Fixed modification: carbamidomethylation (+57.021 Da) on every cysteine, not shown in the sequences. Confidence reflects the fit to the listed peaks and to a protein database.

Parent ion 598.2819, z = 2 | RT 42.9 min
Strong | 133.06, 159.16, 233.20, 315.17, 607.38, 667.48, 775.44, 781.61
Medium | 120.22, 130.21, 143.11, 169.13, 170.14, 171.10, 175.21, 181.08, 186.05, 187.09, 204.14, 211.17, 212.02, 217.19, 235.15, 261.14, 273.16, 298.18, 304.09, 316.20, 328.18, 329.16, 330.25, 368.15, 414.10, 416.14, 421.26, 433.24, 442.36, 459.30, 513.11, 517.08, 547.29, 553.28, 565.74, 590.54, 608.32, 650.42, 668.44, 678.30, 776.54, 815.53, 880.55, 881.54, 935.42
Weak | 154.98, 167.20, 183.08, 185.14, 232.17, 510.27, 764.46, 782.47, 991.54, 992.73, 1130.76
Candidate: FLCPAPGYDR - 99%
Backbone bonds with an ion: 6 of 9
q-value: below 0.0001
From protein: Putative aminotransferase MSMEG_6286/MSMEI_6121 (MSMEG_6286, A0R5R7)
Location: 134-143
Protein's organism: Mycolicibacterium smegmatis
Order not shown by the fragments: F1-L2, G7-D9
Annotated peaks: y1 = 175.21 | a2 = 233.20 | b2 = 261.14 | y2-NH3 = 273.16 | b3 = 421.26 | y4 = 510.27 | y5 = 607.38 | y5+i = 608.32 | y6 = 678.30 | y7 = 775.44 | y7+i = 776.54 | y8 = 935.42

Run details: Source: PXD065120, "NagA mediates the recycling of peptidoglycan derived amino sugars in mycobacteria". Material from Mycolicibacterium smegmatis was analysed. Recorded for this sample: material: whole cells; medium: Middlebrook 7H9; time: mid-exponential phase (OD600 0.8); genotype: wild type. The proteins underwent trypsin digestion. The measurements were made on Orbitrap Fusion. Fragments were measured at unit resolution, so match them within 0.5 m/z.